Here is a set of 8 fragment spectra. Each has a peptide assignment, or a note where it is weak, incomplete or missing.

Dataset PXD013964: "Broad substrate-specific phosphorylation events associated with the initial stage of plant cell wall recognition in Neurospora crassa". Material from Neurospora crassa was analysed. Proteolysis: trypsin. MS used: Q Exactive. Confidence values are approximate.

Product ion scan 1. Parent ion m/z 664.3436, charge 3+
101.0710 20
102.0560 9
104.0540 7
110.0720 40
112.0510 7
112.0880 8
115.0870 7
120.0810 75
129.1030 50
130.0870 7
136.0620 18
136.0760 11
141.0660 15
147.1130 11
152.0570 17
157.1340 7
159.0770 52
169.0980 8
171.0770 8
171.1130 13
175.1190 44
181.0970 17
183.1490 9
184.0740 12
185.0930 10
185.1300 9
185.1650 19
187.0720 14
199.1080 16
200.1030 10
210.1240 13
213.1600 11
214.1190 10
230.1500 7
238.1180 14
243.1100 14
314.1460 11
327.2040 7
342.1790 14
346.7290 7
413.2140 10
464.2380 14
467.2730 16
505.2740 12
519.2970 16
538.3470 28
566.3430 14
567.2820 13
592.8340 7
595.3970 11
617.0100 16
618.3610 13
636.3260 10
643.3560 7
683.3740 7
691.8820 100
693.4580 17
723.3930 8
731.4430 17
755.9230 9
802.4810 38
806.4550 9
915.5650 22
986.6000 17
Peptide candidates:
- TT(ph)PTKPTFPSLPSRPGAR (confidence 0.75)
- T(ph)TPTKPTFPSLPSRPGAR (confidence 0.10)
The fragments leave the site open.
From protein: UPF0052 domain-containing protein (NCU11098, A7UWC7)
Location: 303-320
Precursor neutral mass: 1990.009 Da
Fragment annotation under the best match:
175.12  y1
643.36  y6
519.30  y10++
592.83  y11++
691.88  y13++
755.92  y14++
806.46  y15++
723.39  y7-NH3
683.37  y13-NH3++
185.09  b2-H3PO4
327.20  PTK internal
112.09  imm R-NH3
120.08  imm F

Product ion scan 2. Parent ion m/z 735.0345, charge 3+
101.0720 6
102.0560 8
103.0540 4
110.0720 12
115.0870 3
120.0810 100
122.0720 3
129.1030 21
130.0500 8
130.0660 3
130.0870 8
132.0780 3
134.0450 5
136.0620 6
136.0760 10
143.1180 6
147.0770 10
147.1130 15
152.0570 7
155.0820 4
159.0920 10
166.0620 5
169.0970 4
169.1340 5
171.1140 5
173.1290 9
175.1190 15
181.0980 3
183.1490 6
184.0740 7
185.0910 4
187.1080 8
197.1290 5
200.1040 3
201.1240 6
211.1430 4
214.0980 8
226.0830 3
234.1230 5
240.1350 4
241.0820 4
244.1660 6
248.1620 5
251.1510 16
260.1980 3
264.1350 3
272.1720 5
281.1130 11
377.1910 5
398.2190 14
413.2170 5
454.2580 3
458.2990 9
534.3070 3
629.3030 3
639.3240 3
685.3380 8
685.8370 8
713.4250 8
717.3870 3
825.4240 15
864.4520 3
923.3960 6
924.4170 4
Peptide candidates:
- IHFPGSPS(ph)PTTVSTPGTPLTK picked at isotope +1 (confidence 0.75)
Precursor neutral mass: 2202.082 Da (M+1 peak)
Fragment annotation:
147.11  y1
248.16  y2
458.30  y4
713.43  y7
251.15  b2
398.22  b3
639.32  b6
129.10  y1-H2O
130.09  y1-NH3
110.07  imm H
120.08  imm F

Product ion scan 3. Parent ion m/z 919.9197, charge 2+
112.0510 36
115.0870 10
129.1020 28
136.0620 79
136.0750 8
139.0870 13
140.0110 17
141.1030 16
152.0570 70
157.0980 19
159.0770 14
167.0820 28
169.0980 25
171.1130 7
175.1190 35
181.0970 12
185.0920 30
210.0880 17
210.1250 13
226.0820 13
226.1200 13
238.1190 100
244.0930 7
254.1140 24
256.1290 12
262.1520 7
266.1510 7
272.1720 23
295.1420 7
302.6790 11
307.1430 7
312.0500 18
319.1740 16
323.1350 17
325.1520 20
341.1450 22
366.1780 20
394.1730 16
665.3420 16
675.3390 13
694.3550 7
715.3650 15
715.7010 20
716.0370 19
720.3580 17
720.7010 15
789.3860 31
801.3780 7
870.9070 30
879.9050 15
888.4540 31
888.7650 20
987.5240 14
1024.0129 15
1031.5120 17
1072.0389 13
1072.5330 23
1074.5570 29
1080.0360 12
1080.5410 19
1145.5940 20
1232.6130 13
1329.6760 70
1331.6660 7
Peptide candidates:
- SSS(ph)PAPSASVVNENIGSR (confidence 0.70)
- SS(ph)SPAPSASVVNENIGSR (confidence 0.15)
- S(ph)SSPAPSASVVNENIGSR (confidence 0.10)
The fragments leave the site open.
From protein: Galactose oxidase (NCU06984, Q7SAG6)
Location: 1548-1565
Precursor neutral mass: 1837.825 Da
Fragment annotation under the best match:
175.12  y1
262.15  y2
319.17  y3
675.34  y6
789.39  y7
888.45  y8
987.52  y9
1074.56  y10
1145.59  y11
1232.61  y12
1329.68  y13
665.34  y13++
244.09  b3-H3PO4
341.15  b4-H3PO4
238.12  APS-H2O internal
256.13  APS internal
266.15  PAP internal

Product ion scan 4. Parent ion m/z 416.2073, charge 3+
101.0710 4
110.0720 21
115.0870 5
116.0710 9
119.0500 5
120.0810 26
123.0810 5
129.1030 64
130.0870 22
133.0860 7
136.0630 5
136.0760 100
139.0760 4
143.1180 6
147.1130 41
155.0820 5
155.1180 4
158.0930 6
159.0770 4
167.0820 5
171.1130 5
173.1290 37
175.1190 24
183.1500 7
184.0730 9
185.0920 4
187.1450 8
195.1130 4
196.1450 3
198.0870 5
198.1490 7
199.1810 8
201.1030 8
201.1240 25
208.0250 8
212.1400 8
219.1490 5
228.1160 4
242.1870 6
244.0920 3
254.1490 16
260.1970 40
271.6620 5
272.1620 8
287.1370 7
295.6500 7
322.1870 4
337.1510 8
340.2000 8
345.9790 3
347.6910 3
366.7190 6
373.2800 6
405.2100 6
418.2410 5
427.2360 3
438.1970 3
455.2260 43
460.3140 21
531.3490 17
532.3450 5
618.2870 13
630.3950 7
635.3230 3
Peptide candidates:
- T(ph)KQDYASILK (confidence 0.99)
From protein: Elongation factor 1-gamma (NCU03826, Q7S7R7)
Location: 86-95
Precursor neutral mass: 1245.600 Da
Fragment annotation:
147.11  y1
260.20  y2
373.28  y3
187.15  y3++
460.31  y4
531.35  y5
129.10  y1-H2O
130.09  y1-NH3
242.19  y2-H2O
212.14  b2-H3PO4
340.20  b3-H3PO4
455.23  b4-H3PO4
228.12  b4-H3PO4++
618.29  b5-H3PO4
159.08  AS internal
173.13  SI-CO internal
201.12  SI internal
244.09  QD internal
254.15  ASI-H2O internal
272.16  ASI internal
101.07  imm Q
136.08  imm Y

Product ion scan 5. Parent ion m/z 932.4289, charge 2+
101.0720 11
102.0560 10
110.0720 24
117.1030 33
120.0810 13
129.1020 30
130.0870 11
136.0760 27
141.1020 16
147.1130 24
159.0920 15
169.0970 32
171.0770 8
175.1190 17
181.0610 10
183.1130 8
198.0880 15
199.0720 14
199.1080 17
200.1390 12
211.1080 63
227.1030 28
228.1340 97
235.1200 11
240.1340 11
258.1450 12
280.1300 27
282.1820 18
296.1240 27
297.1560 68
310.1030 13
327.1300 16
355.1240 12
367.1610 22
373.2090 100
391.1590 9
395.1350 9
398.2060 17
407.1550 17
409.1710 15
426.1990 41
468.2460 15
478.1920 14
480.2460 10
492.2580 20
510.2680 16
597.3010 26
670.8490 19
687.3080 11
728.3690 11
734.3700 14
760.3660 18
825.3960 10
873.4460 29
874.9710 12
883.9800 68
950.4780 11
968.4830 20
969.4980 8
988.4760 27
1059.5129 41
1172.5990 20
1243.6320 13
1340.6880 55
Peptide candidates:
- VQS(ph)EPALADLYSHPEK (confidence 0.99)
From protein: Telomere silencing protein Zds1 (NCU09860, V5ILL7)
Location: 414-429
Precursor neutral mass: 1862.843 Da
Fragment annotation:
147.11  y1
373.21  y3
510.27  y4
597.30  y5
760.37  y6
873.45  y7
988.48  y8
1059.51  y9
1172.60  y10
1243.63  y11
1340.69  y12
670.85  y12++
228.13  b2
395.14  b3
129.10  y1-H2O
130.09  y1-NH3
258.15  y2-H2O
492.26  y4-H2O
211.11  b2-NH3
297.16  b3-H3PO4
426.20  b4-H3PO4
200.14  a2
141.10  PA-CO internal
169.10  PA internal
199.11  EP-CO internal
227.10  EP internal
235.12  HP internal
282.18  PAL internal
468.25  PALAD internal
101.07  imm Q
102.06  imm E
110.07  imm H
136.08  imm Y

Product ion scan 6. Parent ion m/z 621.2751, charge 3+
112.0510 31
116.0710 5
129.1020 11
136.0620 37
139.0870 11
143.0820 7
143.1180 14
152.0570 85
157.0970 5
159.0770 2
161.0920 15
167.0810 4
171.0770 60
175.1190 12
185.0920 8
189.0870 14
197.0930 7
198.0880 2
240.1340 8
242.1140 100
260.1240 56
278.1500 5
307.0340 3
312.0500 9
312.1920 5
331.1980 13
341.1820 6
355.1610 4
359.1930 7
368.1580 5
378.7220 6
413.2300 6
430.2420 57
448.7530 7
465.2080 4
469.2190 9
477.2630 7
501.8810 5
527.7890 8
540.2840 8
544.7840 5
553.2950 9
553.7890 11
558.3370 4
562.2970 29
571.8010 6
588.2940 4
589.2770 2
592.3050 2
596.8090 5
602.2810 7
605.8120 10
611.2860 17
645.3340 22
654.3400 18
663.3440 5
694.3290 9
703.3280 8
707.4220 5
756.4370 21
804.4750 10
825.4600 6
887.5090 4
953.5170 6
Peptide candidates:
- TSAVPSS(ph)TGAS(ph)PTKPSAR (confidence 0.85)
- TSAVPSST(ph)GAS(ph)PTKPSAR (confidence 0.05)
- TSAVPS(ph)STGAS(ph)PTKPSAR (confidence 0.05)
The fragments leave the site open.
From protein: ELK domain-containing protein (NCU04826, Q7S6K9)
Location: 191-208
Precursor neutral mass: 1860.803 Da
Fragment annotation under the best match:
175.12  y1
430.24  y4
558.34  y5
756.44  y7
378.72  y7++
189.09  b2
260.12  b3
359.19  b4
825.46  y8-H3PO4
413.23  y8-H3PO4++
448.75  y9-H3PO4++
953.52  y10-H3PO4
477.26  y10-H3PO4++
527.79  y11-H3PO4++
611.29  y12-H3PO4++
703.33  y14-H3PO4++
171.08  b2-H2O
242.11  b3-H2O
341.18  b4-H2O
161.09  a2
331.20  a4
157.10  PS-CO internal
159.08  SA internal
167.08  PS-H2O internal
185.09  PS internal

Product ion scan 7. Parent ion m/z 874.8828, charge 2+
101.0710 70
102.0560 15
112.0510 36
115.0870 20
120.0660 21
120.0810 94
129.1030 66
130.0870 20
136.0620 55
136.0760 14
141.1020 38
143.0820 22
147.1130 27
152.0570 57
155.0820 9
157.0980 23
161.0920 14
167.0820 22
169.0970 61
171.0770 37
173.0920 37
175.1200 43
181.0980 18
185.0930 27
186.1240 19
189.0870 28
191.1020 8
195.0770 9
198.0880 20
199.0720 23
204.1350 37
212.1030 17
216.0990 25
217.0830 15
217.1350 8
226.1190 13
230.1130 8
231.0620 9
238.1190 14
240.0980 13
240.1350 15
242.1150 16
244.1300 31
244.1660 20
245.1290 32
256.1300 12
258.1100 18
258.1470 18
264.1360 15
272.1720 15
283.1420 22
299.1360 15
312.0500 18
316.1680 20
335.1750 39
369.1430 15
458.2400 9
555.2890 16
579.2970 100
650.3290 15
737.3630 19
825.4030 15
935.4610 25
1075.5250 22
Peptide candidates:
- TSQSTAAS(ph)PTSAPFMGK (confidence 0.90)
From protein: 1-phosphatidylinositol-3-phosphate 5-kinase (NCU02083, Q7SEY1)
Location: 254-270
Precursor neutral mass: 1747.751 Da
Fragment annotation:
147.11  y1
204.14  y2
335.18  y3
579.30  y5
650.33  y6
737.36  y7
935.46  y9
189.09  b2
129.10  y1-H2O
130.09  y1-NH3
186.12  y2-H2O
1075.53  y11-H3PO4
171.08  b2-H2O
299.14  b3-H2O
161.09  a2
226.12  TAA-H2O internal
238.12  SAP-H2O internal
244.13  TAA internal
256.13  SAP internal
316.17  APF internal
101.07  imm Q
120.08  imm F

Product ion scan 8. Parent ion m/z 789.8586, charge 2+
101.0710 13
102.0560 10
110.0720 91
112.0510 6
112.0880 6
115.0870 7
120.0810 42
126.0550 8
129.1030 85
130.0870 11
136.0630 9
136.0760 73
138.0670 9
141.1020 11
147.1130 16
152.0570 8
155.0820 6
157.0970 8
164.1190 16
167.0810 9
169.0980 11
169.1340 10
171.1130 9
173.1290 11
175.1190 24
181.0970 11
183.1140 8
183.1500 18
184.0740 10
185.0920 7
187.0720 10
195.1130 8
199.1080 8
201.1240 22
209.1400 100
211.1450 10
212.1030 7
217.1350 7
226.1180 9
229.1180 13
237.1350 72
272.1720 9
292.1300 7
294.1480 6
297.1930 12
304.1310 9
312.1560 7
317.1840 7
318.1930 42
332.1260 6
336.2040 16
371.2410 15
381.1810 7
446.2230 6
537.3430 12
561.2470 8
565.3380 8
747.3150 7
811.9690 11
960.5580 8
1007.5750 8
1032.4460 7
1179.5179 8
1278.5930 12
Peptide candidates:
- HVVFGEVADDESM(ox)K (confidence 0.90)
From protein: Peptidyl-prolyl cis-trans isomerase, mitochondrial (csr-1, P10255)
Location: 181-194
Precursor neutral mass: 1577.703 Da
Fragment annotation:
147.11  y1
294.15  y2
381.18  y3
237.14  b2
336.20  b3
129.10  y1-H2O
130.09  y1-NH3
317.18  y3-CH4SO
446.22  y4-CH4SO
747.32  y7-CH4SO
1032.45  y10-CH4SO
1179.52  y11-CH4SO
1278.59  y12-CH4SO
318.19  b3-H2O
209.14  a2
102.06  imm E
110.07  imm H
120.08  imm F